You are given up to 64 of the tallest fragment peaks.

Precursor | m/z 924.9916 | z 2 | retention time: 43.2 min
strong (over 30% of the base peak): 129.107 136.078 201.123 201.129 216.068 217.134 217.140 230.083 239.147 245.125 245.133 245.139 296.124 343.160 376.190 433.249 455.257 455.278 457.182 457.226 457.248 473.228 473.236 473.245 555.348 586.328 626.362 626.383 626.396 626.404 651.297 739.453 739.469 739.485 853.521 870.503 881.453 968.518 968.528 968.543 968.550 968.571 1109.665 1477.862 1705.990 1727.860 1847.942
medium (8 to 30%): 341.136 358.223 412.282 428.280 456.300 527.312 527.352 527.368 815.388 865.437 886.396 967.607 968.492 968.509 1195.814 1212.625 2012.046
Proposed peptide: KVDIVAINDPFIDLNY
Confidence: 0.90
PTMs: none
Error: +0.9 ppm
Backbone bonds with an ion: 6 of 15
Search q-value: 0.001
Source protein: Glyceraldehyde-3-phosphate dehydrogenase (GAPDH, P04406)
Position in protein: 27-42
Protein's organism: Homo sapiens
Precursor neutral mass: 1847.969 Da
Order not shown by the fragments: K1-V5, P10-L14, N15-Y16
Marked peaks:
136.078: Imm-Y
296.124: y2+
527.352: a5+
555.348: b5+
626.383: b6+
739.469: b7+
853.521: b8+
881.453: y7+
968.543: b9+

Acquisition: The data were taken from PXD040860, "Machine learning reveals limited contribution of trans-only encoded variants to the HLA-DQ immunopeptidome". The sample under study is from Homo sapiens. Sample conditions: run type: fraction series; strain: IHW09063; material: HLA-homozygous B lymphoblastoid cells; medium: RPMI with 15% fetal bovine serum and sodium pyruvate; extract: HLA-DQ-bound peptides (SPVL3 antibody affinity eluate); fraction: RP-HPLC fraction 26. No protease was added before measurement. Spectra were acquired on TripleTOF 5600.